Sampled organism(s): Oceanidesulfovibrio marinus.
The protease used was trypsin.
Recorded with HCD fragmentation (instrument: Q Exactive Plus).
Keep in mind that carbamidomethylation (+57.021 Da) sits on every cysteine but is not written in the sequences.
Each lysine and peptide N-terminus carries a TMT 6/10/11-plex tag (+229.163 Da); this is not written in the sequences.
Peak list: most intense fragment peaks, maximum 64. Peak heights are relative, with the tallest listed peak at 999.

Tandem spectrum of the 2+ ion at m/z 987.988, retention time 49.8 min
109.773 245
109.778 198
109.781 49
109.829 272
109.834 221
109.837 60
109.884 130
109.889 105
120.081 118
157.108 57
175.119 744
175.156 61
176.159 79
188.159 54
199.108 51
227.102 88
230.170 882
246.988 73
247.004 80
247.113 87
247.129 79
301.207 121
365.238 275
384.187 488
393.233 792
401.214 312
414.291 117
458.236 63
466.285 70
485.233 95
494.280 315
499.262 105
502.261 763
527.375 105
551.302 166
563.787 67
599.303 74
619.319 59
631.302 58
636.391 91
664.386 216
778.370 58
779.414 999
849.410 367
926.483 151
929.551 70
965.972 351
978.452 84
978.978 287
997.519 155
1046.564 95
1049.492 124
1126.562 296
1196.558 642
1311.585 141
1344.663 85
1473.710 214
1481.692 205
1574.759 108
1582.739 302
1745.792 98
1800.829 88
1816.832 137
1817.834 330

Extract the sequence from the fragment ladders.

For precursor m/z 987.988 and charge 2+: neutral mass 1973.961 Da.

Take water plus a proton (19.018) as the start and read the y series from the C-terminus:
y1 175.119: +156.101 = R
y3 401.214: +226.095 = a gap that fits E + P (order open)
y4 502.261: +101.047 = T
y5 631.302: +129.041 = E
y6 778.370: +147.068 = F
y7 849.410: +71.040 = A
y8 978.452: +129.042 = E
y9 1049.492: +71.040 = A
y10 1196.558: +147.066 = F
y11 1311.585: +115.027 = D
y13 1481.692: +170.107 = a gap that fits A + V, or G + L/I (order open)
y14 1582.739: +101.047 = T
MH+ exceeds the last y ion by 392.23, corresponding to Y with the terminal +229.16

b ladder, read from the N-terminal end, beginning with a proton (1.007):
b1 393.233: +392.226 = Y with the terminal +229.16
b2 494.280: +101.047 = T
b3 551.302: +57.022 = G
b4 664.386: +113.084 = L/I
b5 779.414: +115.028 = D
b6 926.483: +147.069 = F
b7 997.519: +71.036 = A
b8 1126.562: +129.043 = E
b10 1344.663: +218.101 = a gap that fits A + F (order open)
b11 1473.710: +129.047 = E
b12 1574.759: +101.049 = T
Gap from the last b ion to MH+ - H2O: 382.20 = a gap that this step does not resolve

The steps fix YTGLDFAEAFET{226.095}R, where a mass stands for residues that they leave open. Leu and Ile weigh the same, so both are written L.

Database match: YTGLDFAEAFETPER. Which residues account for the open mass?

Gap 226.095 -> PE (226.095)
Calculated mass 1973.957 Da; observed 1973.961 Da.

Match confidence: 99%
Ions assigned: 120.08 = Imm-F; 157.11 = y1-18; 175.12 = y1; 199.11 = int(TP); 227.10 = int(PE); 230.17 = intact tag; 365.24 = a1; 384.19 = y3-17; 393.23 = b1; 401.21 = y3; 466.29 = a2; 485.23 = y4-17; 494.28 = b2; 502.26 = y4; 551.30 = b3; 631.30 = y5; 636.39 = a4; 664.39 = b4; 778.37 = y6; 779.41 = b5; 849.41 = y7; 926.48 = b6; 978.45 = y8; 978.98 = parent-18^2+; 997.52 = b7; 1049.49 = y9; 1126.56 = b8; 1196.56 = y10; 1311.59 = y11; 1344.66 = b10; 1473.71 = b11; 1481.69 = y13; 1574.76 = b12; 1582.74 = y14